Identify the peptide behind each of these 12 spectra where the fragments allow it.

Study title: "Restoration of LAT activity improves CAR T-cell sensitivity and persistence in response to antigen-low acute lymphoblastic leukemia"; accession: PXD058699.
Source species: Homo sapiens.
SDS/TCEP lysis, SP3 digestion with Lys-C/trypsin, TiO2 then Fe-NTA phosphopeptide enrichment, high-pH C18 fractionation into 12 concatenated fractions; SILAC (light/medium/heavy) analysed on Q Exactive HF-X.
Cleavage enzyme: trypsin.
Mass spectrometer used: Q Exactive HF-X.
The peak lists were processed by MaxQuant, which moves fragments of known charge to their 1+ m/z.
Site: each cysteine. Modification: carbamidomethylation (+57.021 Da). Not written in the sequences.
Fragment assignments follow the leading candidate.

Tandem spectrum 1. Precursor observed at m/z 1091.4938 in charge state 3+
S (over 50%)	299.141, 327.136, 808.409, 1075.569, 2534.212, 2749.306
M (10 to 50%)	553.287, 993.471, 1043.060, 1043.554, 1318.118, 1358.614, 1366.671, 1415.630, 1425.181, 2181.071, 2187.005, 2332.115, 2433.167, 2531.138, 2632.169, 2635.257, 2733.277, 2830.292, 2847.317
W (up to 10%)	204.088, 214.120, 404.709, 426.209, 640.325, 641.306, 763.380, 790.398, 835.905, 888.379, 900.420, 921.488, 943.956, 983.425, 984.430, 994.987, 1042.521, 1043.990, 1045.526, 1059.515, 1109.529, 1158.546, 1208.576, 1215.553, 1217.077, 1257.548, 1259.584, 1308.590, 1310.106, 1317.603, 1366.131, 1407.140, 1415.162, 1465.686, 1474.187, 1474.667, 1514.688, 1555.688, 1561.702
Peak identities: y5 (553.287), y6 +S (640.325), y8 +PA (808.409), y8^2 (404.709), y9 +I (921.488), y11 +PG (1075.569), y20 (2187.005), y21^2 +E (1158.546), y22^2 +N (1215.553), y23 +T (2531.138), y24 +T (2632.169), y25 +T (2733.277), y26 +N (2847.317), b2 +YY (327.136), b3 +V (426.209), b5 +NT (641.306), b12 (1474.667), y8-18 (790.398), y18-98^2 (943.956), y18-17^2 (984.430), y21-98^2 (1109.529), y22-98 (2332.115), y23-98 (2433.167), y23-98^2 (1217.077), y23-17^2 (1257.548), y24-98 (2534.212), y25-98 (2635.257), y25-98^2 (1318.118), y25-17^2 (1358.614), y26-98 (2749.306), y26-17 (2830.292), y26-18^2 (1415.162), y26-17^2 (1415.630), b23-17^2 (1308.590), a2 (299.141), VN internal (214.120)
Possible identities:
1) YYVNTTTNETTWERPSSS(ph)PGIPASPGSHR: more likely than not, 75%
2) YYVNTTTNETTWERPS(ph)SSPGIPASPGSHR: less likely, 10%
3) YYVNTTTNETTWERPSS(ph)SPGIPASPGSHR: less likely, 10%
The peaks do not settle the modification site.

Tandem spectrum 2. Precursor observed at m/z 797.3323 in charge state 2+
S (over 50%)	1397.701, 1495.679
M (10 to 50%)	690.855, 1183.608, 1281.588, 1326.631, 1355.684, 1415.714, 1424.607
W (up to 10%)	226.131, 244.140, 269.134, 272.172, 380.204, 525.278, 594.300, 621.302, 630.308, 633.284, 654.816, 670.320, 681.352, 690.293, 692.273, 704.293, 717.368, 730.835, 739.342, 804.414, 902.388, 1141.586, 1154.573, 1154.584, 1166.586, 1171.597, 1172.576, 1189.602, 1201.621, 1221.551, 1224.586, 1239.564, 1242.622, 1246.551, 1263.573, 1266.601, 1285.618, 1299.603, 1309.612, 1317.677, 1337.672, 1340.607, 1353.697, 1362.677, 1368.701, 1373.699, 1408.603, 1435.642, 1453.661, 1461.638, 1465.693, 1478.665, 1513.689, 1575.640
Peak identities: y7 (902.388), y11^2 (690.293), b5 (525.278), b6 +S(ph) (692.273), y2-98 (244.140), y7-98 (804.414), y10-98 (1224.586), y11-98 (1281.588), b6-98 (594.300), b11-98 (1154.573)
Possible identities:
1) VDGPRS(ph)PSYGRS(ph)R: more likely than not, 65%
2) VDGPRS(ph)PS(ph)YGRSR: less likely, 25%
The peaks do not settle the modification site.

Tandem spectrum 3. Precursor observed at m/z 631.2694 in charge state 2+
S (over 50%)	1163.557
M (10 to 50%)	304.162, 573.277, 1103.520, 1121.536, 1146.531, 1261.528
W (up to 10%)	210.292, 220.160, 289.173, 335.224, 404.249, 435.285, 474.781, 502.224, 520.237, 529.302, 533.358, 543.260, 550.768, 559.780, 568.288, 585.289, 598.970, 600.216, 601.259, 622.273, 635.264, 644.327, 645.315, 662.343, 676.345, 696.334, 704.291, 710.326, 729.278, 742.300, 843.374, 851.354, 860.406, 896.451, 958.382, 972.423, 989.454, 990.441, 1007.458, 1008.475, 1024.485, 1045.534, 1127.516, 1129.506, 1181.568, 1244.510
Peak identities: y2 +ER (304.162), y4 +SE (520.237), y5 +D (635.264), b5 (742.300), b7 +SE (958.382), y4-18 (502.224), y6-98 (704.291), y7-98 (851.354), y8-98 (1007.458), b4-98 (529.302), b5-98 (644.327), b7-98 (860.406), b8-98 (989.454), precursor (1261.528)
Possible identities:
1) RRFS(ph)DSEER: highly likely, 90%

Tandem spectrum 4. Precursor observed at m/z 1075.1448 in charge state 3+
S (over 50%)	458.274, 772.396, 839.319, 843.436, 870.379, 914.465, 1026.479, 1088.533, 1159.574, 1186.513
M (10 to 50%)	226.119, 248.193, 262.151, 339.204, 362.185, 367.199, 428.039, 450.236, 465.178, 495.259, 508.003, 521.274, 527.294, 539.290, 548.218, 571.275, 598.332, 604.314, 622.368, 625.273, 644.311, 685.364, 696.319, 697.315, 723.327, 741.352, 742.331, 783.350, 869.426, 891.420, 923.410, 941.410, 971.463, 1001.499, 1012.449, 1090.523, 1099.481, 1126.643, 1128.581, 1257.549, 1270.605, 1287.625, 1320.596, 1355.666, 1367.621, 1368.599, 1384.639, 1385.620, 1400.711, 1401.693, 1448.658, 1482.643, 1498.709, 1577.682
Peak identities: y2 +SR (262.151), y4 +PV (458.274), y5 +S(ph) (625.273), y6 +A (696.319), y7 +S (783.350), y8 +S (870.379), y9 +A (941.410), y10 +A (1012.449), y11 +S (1099.481), y12 +S (1186.513), y13 +A (1257.549), y14 +Q (1385.620), y15 +L (1498.709), b4 (465.178), b8 (839.319), b15 (1482.643), y5-98 (527.294), y6-98 (598.332), y7-98 (685.364), y8-98 (772.396), y9-98 (843.436), y9-18 (923.410), y10-98 (914.465), y11-98 (1001.499), y12-98 (1088.533), y13-98 (1159.574), y14-98 (1287.625), y14-18 (1367.621), y14-17 (1368.599), y14-98^2 (644.311), y15-98 (1400.711), y28-18^2 (1320.596), b4-98 (367.199), b5-18 (548.218), b6-98 (539.290), b8-98 (741.352), b15-98 (1384.639), PAG internal (226.119), PVTASD internal (571.275)
Possible identities:
1) TS(ph)PVTASDPAGPSYAAATLQASSAASSAS(ph)PVSR: highly likely, 90%
2) T(ph)SPVTASDPAGPSYAAATLQASSAASSAS(ph)PVSR: less likely, 5%
The peaks do not settle the modification site.

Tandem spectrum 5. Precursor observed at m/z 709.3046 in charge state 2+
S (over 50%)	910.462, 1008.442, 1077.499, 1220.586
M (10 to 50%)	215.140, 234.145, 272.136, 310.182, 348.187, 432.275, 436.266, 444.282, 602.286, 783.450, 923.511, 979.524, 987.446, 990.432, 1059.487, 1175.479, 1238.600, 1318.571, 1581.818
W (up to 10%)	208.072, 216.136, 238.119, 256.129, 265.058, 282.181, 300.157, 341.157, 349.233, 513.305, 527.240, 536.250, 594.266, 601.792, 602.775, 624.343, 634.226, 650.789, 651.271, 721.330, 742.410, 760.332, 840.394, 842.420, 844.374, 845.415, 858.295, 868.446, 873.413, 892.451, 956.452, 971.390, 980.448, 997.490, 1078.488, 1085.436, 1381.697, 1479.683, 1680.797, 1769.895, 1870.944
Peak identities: y2 +SK (234.145), y4 +PI (444.282), y7 +TQS(ph) (840.394), y10 +PS(ph)A (1175.479), y2-18 (216.136), y5-98 (513.305), y6-18 (721.330), y7-98 (742.410), y9-98 (980.448), y10-98 (1077.499), a2 (215.140)
Possible identities:
1) EIPS(ph)ATQS(ph)PISK: almost certain, 98%

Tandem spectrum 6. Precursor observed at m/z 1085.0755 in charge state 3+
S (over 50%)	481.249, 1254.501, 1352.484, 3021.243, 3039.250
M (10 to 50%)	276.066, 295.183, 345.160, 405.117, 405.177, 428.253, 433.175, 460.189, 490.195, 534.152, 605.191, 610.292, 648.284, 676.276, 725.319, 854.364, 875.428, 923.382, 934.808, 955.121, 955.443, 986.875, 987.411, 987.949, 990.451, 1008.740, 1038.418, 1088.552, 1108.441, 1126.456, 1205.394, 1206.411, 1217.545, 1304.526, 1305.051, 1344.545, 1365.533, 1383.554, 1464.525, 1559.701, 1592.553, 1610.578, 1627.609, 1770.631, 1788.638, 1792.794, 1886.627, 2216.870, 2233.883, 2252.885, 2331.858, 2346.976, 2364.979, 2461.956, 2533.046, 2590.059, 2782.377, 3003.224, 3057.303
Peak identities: y7 (875.428), y8 +D (990.451), b11 (1383.554), b4-17 (433.175), b5-17 (490.195), b6-17 (676.276), b11-18 (1365.533)
Possible identities:
1) QTGYGWICQECDSSS(ph)S(ph)KEDENEAERK: less likely, 15%
2) QTGYGWICQECDS(ph)SSS(ph)KEDENEAERK: less likely, 10%
3) QTGYGWICQECDSS(ph)SS(ph)KEDENEAERK: less likely, 10%
4) QTGYGWICQECDSS(ph)S(ph)SKEDENEAERK: less likely, 10%
5) another sequence or form: about even, 55%
The peaks do not settle the modification site.

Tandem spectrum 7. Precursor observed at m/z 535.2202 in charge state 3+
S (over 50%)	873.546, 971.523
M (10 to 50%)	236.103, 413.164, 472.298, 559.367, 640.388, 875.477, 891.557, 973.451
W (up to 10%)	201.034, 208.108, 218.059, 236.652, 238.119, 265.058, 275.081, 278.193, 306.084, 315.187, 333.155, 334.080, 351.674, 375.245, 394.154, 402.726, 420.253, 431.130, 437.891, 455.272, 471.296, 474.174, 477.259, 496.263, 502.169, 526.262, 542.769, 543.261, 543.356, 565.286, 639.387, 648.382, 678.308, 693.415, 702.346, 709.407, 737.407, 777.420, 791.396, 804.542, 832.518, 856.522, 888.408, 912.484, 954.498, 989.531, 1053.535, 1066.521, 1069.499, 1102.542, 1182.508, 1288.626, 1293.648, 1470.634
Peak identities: y4 (496.263), y10 (1182.508), b2 +GC (218.059), b3 +G (275.081), y5-98 (565.286), y6-98 (702.346), y6-98^2 (351.674), y8-98 (888.408), y10-98^2 (542.769), y12-98 (1288.626)
Possible identities:
1) GCGFPVGEHS(ph)PHSR: highly likely, 90%

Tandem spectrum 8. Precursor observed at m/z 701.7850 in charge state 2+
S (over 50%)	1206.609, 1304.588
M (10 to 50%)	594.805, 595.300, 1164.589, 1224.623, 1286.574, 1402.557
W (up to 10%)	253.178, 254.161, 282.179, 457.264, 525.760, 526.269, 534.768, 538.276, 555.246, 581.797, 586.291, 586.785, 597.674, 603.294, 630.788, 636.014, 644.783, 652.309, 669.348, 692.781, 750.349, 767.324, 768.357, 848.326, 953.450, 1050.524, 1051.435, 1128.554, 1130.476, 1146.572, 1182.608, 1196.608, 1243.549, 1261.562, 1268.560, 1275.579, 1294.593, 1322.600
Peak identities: y4 (555.246), y6 +PD (767.324), b2 +RP (254.161), b7 (848.326), y4-98 (457.264), y6-98 (669.348), y9-98 (1051.435), b5-98 (538.276), b7-98 (750.349), b10-98 (1130.476), precursor-18^2 (692.781), precursor (1402.557)
Possible identities:
1) RPNTS(ph)PDRGS(ph)R: more likely than not, 80%
2) RPNT(ph)SPDRGS(ph)R: less likely, 10%
The peaks do not settle the modification site.

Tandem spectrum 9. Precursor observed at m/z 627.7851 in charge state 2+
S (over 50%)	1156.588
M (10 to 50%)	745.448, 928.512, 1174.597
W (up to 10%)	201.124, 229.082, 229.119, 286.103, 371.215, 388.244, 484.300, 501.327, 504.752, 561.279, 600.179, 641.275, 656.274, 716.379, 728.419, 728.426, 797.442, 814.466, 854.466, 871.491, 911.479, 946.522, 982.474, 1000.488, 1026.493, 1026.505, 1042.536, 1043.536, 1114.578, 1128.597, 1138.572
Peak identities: y6 (728.426), b9-98 (982.474)
Possible identities:
1) S(ph)EETLLTPER: less likely, 35%
2) SEET(ph)LLTPER: less likely, 20%
3) another sequence or form: about even, 45%
The peaks do not settle the modification site.

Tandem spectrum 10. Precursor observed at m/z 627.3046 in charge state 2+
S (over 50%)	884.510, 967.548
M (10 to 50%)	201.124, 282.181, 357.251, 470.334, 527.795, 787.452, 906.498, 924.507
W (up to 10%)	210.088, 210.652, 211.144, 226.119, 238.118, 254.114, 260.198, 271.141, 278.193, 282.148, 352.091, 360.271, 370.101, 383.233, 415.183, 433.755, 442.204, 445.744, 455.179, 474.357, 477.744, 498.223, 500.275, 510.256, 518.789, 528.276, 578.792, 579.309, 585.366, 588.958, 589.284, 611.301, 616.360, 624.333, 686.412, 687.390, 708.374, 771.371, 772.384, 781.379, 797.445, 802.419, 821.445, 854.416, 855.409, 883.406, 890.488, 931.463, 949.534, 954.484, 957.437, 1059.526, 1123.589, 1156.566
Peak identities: y2 +IK (260.198), y3 +P (357.251), y4 +L (470.334), y5 +D (585.366), y6 +T (686.412), y7 +T (787.452), y8 +P (884.510), b3 +TST(ph) (370.101), y8-18^2 (433.755), y9-98 (967.548), y10-98^2 (527.795), b3-18 (352.091), LP internal (211.144), PTTD internal (415.183)
Possible identities:
1) TST(ph)PTTDLPIK: more likely than not, 65%
2) TS(ph)TPTTDLPIK: less likely, 25%
The peaks do not settle the modification site.

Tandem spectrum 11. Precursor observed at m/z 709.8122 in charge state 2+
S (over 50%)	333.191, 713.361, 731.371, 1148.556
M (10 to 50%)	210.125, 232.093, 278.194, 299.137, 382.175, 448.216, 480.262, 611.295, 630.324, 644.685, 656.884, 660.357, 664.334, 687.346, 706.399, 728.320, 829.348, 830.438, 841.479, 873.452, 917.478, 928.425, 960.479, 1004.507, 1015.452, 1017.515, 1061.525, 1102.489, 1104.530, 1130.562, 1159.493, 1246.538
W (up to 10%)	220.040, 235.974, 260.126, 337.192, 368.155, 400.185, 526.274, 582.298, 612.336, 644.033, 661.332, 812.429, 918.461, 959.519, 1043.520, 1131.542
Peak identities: y3 +GTR (333.191), y4 +D (448.216), y7 +TS(ph)L (829.348), y8 +V (928.425), y9 +S (1015.452), y10 +S (1102.489), y11 +G (1159.493), y12 +S (1246.538), b3 +TAS (260.126), y6-98 (630.324), y7-98 (731.371), y8-98 (830.438), y9-98 (917.478), y10-98 (1004.507), y11-98 (1061.525), y12-98 (1148.556), b4-18 (299.137), b10-98 (873.452), SGS internal (232.093)
Possible identities:
1) TASGSSVTS(ph)LDGTR: highly likely, 95%

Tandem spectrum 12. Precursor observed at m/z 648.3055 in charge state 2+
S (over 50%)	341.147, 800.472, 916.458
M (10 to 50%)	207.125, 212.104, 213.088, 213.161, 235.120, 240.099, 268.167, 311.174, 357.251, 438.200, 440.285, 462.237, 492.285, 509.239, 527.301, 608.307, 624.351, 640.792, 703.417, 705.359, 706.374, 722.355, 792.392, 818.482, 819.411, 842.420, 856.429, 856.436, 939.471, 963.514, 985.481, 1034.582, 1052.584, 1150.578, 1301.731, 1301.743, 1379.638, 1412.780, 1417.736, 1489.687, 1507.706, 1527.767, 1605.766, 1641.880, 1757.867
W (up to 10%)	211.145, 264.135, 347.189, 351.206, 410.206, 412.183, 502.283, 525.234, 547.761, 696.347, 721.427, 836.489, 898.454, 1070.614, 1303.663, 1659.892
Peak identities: y5 (527.301), y6 +P (624.351), b2 +IV (213.161), y7-98^2 (347.189), y8-98 (856.429), y9-98 (985.481)
Possible identities:
1) IVEYS(ph)PPSAPR: highly likely, 90%